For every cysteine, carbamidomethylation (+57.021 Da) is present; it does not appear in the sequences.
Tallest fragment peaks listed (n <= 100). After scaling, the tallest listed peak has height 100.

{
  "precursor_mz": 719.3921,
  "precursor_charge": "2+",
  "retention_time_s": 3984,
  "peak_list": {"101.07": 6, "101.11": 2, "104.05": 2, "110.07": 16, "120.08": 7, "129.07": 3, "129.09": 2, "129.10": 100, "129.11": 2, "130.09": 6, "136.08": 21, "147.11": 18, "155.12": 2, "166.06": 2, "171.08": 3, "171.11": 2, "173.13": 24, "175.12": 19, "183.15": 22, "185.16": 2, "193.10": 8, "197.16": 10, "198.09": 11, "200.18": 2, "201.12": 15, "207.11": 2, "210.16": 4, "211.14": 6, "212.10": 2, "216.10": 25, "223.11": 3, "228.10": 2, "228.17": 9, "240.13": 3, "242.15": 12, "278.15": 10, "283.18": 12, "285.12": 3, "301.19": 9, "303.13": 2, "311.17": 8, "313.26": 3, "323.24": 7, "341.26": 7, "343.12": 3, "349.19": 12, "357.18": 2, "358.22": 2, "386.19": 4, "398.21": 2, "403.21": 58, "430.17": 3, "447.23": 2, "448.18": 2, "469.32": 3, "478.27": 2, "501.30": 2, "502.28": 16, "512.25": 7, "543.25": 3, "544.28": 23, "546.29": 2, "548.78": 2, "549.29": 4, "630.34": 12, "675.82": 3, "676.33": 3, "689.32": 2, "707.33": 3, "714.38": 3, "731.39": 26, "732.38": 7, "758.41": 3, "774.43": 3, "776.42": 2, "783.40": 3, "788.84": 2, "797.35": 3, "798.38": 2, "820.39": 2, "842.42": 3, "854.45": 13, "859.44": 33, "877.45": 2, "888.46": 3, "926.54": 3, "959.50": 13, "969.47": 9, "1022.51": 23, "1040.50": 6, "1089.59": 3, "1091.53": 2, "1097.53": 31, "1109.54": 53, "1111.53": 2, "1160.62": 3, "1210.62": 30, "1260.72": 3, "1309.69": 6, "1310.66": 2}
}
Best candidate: KVIGADAGTLYAMK (0.99)
Modifications: none
Molecular formula: C64H108N16O19S
Precursor mass error: -0.1 ppm
Share of listed intensity explained: 40%
Cleavages seen: 11 of 13
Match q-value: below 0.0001
From protein: non-specific serine/threonine protein kinase (NEMVEDRAFT_v1g135493, A7SWM6)
Position in protein: 28-41
Organism: Nematostella vectensis
Order taken from the database: G8-L10
What each peak is: 101.11 a1+, 104.05 immonium M, 129.10 y1-H2O+, 130.09 y1-NH3+, 136.08 immonium Y, 147.11 y1+, 200.18 a2+, 210.16 b2-H2O+, 211.14 b2-NH3+, 228.17 b2+, 242.15 internal IGA, 278.15 y2+, 313.26 a3+, 323.24 b3-H2O+, 341.26 b3+, 349.19 y3+, 357.18 internal IGAD, 469.32 b5+, 512.25 y4+, 783.40 y7+, 854.45 y8+, 926.54 b10+, 969.47 y9+, 1022.51 y10-H2O+, 1040.50 y10+, 1089.59 b11+, 1097.53 y11+, 1160.62 b12+, 1210.62 y12+, 1309.69 y13+

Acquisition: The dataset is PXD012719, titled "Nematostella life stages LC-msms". Organism(s): Nematostella vectensis. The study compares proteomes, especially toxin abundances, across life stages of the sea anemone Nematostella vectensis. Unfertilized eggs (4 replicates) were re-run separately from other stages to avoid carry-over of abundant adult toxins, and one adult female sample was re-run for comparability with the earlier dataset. enzyme=trypsin. Precursors were fragmented using HCD; instrument: Q Exactive.